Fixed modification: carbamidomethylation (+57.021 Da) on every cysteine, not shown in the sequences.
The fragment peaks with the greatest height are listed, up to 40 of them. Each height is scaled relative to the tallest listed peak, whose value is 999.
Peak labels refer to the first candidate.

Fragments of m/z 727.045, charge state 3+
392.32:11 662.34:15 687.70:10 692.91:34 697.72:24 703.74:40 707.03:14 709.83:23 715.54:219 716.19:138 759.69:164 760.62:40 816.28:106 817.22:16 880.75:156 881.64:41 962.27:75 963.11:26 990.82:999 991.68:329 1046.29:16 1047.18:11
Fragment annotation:
m/z 759.69: y14++
m/z 816.28: y15++ +I
m/z 880.75: y16++ +E
m/z 962.27: y17++ +Y
m/z 990.82: y18++ +G
m/z 703.74: y19+++ +Q
m/z 662.34: b6
Rank 1: AQGYEIGSSLLEEDKIDLAK, 90%
Modifications: none; Matched intensity: 62%; Bond coverage: 6 of 19; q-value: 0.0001; Neutral mass: 2178.113 Da; Residues whose order the peaks leave open: G7-K20

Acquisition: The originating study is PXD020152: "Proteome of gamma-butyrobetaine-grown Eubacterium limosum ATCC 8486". Origin (species): Eubacterium limosum. Cells lysed (RIPA, urea/thiourea), TCA precipitated, reduced, alkylated, trypsin digested; online 2D LC (high-pH C18 in 8 fractions, then low-pH C18) on Orbitrap Fusion, data-dependent MS/MS. Sample conditions: strain: ATCC 8486; genome: CP019962.1; material: cells; treatment: gamma-butyrobetaine as growth substrate; dose: 50 mM; medium: defined anaerobic low salt medium. Proteolysis was carried out with trypsin. Data acquired on Orbitrap Fusion. Expect fragment mass errors of up to 0.5 m/z.